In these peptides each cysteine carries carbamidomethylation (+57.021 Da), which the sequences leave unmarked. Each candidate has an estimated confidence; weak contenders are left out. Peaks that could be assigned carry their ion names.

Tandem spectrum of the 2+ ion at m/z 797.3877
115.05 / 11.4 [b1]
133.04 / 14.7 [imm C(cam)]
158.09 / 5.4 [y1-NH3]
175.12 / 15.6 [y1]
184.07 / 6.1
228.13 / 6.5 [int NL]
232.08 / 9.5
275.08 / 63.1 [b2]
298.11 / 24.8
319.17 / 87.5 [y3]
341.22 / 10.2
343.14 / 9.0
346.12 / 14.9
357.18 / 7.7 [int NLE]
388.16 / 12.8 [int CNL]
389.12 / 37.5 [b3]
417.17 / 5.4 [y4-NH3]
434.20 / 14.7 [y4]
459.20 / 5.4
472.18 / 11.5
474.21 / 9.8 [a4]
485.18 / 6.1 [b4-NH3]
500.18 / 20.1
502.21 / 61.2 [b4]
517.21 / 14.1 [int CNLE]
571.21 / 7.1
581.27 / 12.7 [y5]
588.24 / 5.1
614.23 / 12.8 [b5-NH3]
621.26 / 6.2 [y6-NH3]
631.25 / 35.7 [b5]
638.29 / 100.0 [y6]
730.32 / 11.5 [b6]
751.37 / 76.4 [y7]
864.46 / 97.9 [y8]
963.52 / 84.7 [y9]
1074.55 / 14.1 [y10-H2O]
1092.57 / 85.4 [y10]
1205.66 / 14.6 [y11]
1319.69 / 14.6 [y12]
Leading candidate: [Carbamyl]-ACNLEVILGFDGSR
Confidence in the match: very likely
Mods: carbamylation on the N-terminus
Cleavages seen: 12 of 13
Source protein: Collagen alpha-3(VI) chain (Col6a3, E9PWQ3)
Residues: 1831-1844
Precursor neutral mass: 1592.761 Da
Order not fixed by the main ion series: G12-S13

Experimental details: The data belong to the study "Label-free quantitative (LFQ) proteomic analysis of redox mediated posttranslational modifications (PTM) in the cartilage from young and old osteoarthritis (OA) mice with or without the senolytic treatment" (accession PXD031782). Sample: Mus musculus. Recorded for this sample: strain: C57BL/6; material: knee joint cartilage; health: osteoarthritis (anterior cruciate ligament transection). Enzymatic digestion was performed using trypsin. Instrument | Q Exactive HF.